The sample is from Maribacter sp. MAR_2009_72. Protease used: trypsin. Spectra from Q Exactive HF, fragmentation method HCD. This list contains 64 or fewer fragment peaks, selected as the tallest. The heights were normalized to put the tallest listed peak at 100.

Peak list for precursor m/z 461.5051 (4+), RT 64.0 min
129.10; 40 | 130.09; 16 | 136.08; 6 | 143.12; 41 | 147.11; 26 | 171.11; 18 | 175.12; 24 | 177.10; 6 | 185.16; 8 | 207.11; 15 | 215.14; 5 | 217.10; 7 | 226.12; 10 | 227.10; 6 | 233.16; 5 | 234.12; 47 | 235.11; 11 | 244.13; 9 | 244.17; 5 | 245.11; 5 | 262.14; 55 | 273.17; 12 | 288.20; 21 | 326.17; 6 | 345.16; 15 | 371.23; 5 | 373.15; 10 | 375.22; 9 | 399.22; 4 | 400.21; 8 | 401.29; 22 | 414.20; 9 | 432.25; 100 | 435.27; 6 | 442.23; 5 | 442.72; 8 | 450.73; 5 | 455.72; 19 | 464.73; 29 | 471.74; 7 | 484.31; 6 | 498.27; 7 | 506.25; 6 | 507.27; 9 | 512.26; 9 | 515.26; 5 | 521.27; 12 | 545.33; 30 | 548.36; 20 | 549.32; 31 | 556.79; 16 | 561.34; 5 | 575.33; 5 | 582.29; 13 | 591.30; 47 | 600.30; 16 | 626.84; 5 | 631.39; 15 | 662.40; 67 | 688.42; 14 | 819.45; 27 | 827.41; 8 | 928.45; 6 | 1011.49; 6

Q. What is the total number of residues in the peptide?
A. The peptide has 17 residues.

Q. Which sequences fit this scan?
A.
- GLFKEDHTLASVLGIDK, firm, 99%

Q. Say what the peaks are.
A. y4 = 432.25; y2 = 262.14; b11-H2O++ = 591.30; a2 = 143.12; y1-H2O = 129.10; y5 = 545.33; b8++ = 464.73; y1 = 147.11; b8-H2O++ = 455.72; b2 = 171.11; b10++ = 556.79; y1-NH3 = 130.09; b11++ = 600.30; b9++ = 521.27; y5++ = 273.17; y2-H2O = 244.13; b7++ = 414.20; b9-H2O++ = 512.26; y3 = 375.22; b7 = 827.41; b8 = 928.45; b5 = 575.33; int(LASV) = 371.23; y2-NH3 = 245.11; int(TL) = 215.14; int(LGID) = 399.22

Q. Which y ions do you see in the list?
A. y1, y2, y3, y4 and y5.

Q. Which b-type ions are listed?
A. b2, b5, b7, b8, b9, b10 and b11.

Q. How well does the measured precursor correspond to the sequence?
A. The deviation from the calculated m/z of 461.5045 is +1.4 ppm.